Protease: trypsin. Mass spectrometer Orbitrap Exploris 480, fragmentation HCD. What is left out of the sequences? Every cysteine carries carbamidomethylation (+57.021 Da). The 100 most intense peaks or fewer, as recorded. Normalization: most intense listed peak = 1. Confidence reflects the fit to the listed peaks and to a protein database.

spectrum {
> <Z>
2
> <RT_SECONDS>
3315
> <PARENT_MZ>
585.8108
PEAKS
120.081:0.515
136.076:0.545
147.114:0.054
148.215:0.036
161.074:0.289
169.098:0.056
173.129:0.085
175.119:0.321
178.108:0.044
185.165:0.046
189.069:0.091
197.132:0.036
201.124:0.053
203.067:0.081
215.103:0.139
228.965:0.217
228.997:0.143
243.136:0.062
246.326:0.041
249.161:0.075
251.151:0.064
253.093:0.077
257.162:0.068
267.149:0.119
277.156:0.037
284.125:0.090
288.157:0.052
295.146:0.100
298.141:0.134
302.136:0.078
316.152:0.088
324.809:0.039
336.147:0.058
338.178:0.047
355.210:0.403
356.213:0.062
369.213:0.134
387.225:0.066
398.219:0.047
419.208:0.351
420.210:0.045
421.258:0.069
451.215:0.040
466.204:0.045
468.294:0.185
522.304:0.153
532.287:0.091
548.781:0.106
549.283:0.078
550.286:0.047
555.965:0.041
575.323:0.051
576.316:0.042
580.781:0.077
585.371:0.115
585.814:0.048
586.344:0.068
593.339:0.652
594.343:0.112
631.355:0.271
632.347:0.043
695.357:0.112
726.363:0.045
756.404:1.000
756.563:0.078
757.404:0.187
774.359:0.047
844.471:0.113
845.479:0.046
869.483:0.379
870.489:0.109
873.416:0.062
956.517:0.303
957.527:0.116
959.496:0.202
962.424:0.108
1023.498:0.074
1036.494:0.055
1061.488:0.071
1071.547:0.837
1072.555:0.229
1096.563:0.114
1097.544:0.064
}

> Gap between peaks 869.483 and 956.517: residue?
The interval measures 87.034 and matches serine (S), residue mass 87.032.

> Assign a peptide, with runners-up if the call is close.
VN[Deamidated]SLYATFVR
ID confidence: 99%
Also possible: none

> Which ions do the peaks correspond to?
m/z 120.08: F immonium
m/z 136.08: Y immonium
m/z 173.13: SL-CO internal
m/z 175.12: y1+
m/z 201.12: SL internal
m/z 203.07: N[Deamidated]S internal
m/z 215.10: b2+
m/z 249.16: LY-CO internal
m/z 257.16: y2-NH3+
m/z 277.16: LY internal
m/z 284.13: b3-H2O+
m/z 298.14: N[Deamidated]SL-H2O internal
m/z 302.14: b3+
m/z 316.15: N[Deamidated]SL internal
m/z 421.26: y3+
m/z 522.30: y4+
m/z 575.32: y5-H2O+
m/z 576.32: y5-NH3+
m/z 585.81: prec++
m/z 593.34: y5+
m/z 594.34: y5+ isotope
m/z 756.40: y6+
m/z 757.40: y6+ isotope
m/z 869.48: y7+
m/z 870.49: y7+ isotope
m/z 956.52: y8+
m/z 957.53: y8+ isotope
m/z 1071.55: y9+
m/z 1072.56: y9+ isotope